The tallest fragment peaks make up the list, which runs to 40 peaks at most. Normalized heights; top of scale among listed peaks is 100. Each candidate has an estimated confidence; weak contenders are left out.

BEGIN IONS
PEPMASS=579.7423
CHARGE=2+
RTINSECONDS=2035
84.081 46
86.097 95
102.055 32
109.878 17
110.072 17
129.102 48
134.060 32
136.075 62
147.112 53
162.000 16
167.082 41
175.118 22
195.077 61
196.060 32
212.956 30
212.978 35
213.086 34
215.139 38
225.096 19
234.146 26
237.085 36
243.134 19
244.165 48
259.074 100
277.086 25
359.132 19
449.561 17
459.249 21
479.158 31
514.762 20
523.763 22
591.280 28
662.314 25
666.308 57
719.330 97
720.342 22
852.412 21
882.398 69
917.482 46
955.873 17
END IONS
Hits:
1) EM[+15.9949]YGAEW[+31.9898]PK (confidence 0.90)
Theoretical neutral mass: 1157.4699 Da
Intensity explained: 47%
Bonds covered: 6 of 8
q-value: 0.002
Protein match: Glycolipid transfer protein (GLTP, P68265)
Species: Bos taurus
Ions assigned:
ion	m/z
y1	147.112
y2	244.165
y4	591.280
y5	662.314
y6	719.330
y7	882.398
b2	277.086
y1-H2O	129.102
b2-CH4SO	213.086
b2-H2O	259.074
b4-H2O	479.158
a1	102.055
immonium K-NH3	84.081
immonium Y	136.075

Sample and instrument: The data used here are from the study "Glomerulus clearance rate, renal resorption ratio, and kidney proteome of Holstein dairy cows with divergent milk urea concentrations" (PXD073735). Derived from Bos taurus. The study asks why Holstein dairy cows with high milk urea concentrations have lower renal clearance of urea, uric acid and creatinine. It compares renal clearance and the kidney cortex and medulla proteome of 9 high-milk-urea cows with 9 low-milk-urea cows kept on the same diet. Sample conditions: strain: German Holstein; material: kidney cortex and medulla; medium: total mixed ration, 15% crude protein. The digest was prepared with trypsin. Measurements were performed with Q Exactive HF as the instrument.